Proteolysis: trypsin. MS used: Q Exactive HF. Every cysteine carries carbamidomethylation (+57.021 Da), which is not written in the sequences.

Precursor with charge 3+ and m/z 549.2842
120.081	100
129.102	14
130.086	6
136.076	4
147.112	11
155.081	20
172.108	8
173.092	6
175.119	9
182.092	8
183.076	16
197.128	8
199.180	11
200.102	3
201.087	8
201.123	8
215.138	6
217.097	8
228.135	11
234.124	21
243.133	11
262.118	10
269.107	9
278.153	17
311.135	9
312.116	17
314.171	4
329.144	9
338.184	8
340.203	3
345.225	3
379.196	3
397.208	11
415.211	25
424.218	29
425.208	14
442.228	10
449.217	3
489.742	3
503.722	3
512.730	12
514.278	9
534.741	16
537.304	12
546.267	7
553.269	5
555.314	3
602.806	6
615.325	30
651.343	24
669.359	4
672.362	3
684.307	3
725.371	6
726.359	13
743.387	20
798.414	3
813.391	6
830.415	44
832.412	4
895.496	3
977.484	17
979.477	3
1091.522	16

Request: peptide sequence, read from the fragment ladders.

The precursor sits at m/z 549.2842 with charge 3+, so the neutral mass is 1644.831 Da.

The y ladder begins at 19.018 (water plus a proton) and is read from the C-terminus:
y1 147.112: +128.094 = K
y2 278.153: +131.041 = M
y3 415.211: +137.058 = H
y4 514.278: +99.067 = V
y5 615.325: +101.047 = T
y6 743.387: +128.062 = Q
y7 830.415: +87.028 = S
y8 977.484: +147.069 = F
y9 1091.522: +114.038 = N
MH+ exceeds the last y ion by 554.32, corresponding to a gap of unknown composition

With a proton (1.007) as the starting point, the b ladder from the N-terminus reads:
b2 200.102: +199.095 = possibly A + Q
b3 329.144: +129.042 = E
b4 442.228: +113.084 = L/I
b5 555.314: +113.086 = L/I
b6 669.359: +114.045 = N

Combined: <gap 199.095>ELLNFSQTVHMK. These steps give only the mass of each gap. L is written for L/I.

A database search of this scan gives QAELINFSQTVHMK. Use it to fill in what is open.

QA weighs 199.096, for the gap of 199.095.
Whole peptide: calculated 1644.829 Da, measured 1644.831.

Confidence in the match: 99%
Labelled peaks: immonium F 120.081, y1-H2O+ 129.102, y1-NH3+ 130.086, y1+ 147.112, a2+ 172.108, int. AE-CO 173.092, b2-H2O+ 182.092, b2-NH3+ 183.076, b2+ 200.102, int. AE 201.087, int. TV 201.123, int. EL-CO 215.138, int. IN 228.135, int. NF-CO 234.124, int. EL 243.133, int. NF 262.118, int. HM 269.107, y2+ 278.153, b3-H2O+ 311.135, b3-NH3+ 312.116, int. AEL 314.171, b3+ 329.144, int. TVH 338.184, y3+ 415.211, b4-H2O+ 424.218, b4+ 442.228, y4+ 514.278, b5-H2O+ 537.304, y9++ 546.267, b5+ 555.314, y10++ 602.806, y5+ 615.325, b6-H2O+ 651.343, b6+ 669.359, y6-H2O+ 725.371, y6-NH3+ 726.359, y6+ 743.387, b7-H2O+ 798.414, y7-NH3+ 813.391, y7+ 830.415, y8+ 977.484, y9+ 1091.522